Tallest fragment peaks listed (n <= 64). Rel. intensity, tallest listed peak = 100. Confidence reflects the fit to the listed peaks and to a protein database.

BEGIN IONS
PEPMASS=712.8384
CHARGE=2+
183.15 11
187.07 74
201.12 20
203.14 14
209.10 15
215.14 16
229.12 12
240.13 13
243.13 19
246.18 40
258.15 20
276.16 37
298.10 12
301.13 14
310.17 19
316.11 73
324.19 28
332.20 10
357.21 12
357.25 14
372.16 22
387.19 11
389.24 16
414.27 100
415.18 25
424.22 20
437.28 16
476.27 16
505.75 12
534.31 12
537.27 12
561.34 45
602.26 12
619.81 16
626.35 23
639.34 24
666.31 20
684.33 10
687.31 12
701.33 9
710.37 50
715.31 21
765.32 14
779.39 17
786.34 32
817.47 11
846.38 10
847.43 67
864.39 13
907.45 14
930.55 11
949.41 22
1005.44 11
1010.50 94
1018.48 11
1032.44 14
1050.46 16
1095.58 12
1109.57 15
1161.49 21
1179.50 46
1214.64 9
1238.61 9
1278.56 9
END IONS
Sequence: GEEVYHAYTEVK
Chance of being right: 99%
Next best: nothing close
Chemical formula: C64H93N15O22
Theoretical neutral mass: 1423.6620 Da
Intensity explained: 57%
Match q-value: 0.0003
Protein match: Magnesium-activated aldehyde dehydrogenase, cytosolic (ALD6, P54115)
Location: 483-494
Species: Saccharomyces cerevisiae
Observed mass: 1423.662 Da
Order taken from the database: none
Peak labels: b2 at 187.07, internal EV-CO at 201.12, internal HA at 209.10, internal EV at 229.12, y2 at 246.18, b3-H2O at 298.10, internal YH at 301.13, b3 at 316.11, y3-H2O at 357.21, a4 at 387.19, b4 at 415.18, y7^2+ at 424.22, y4 at 476.27, y8^2+ at 505.75, y10^2+ at 619.81, y5 at 639.34, y11^2+ at 684.33, a6 at 687.31, y6 at 710.37, b6 at 715.31, b7 at 786.34, y7 at 847.43, b8 at 949.41, y8 at 1010.50, b9-H2O at 1032.44, b9 at 1050.46, y9 at 1109.57, b10-H2O at 1161.49, b10 at 1179.50, y10 at 1238.61, b11 at 1278.56

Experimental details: Origin (species): Saccharomyces cerevisiae. The study asks whether structural motifs in yeast nucleoporins drive co-translational assembly of nuclear pore subcomplexes. Quantitative mass spectrometry of StrepII-tagged Nsp1 pull-downs compared complex composition between Nup57 wild-type and Nup57 mutant strains (alpha-beta domain deletion and CCS1 chimeras with Nup82). The proteins underwent trypsin digestion. The measurements were made on Orbitrap Fusion Lumos. The software merged each recognised isotope cluster into one peak at charge 1.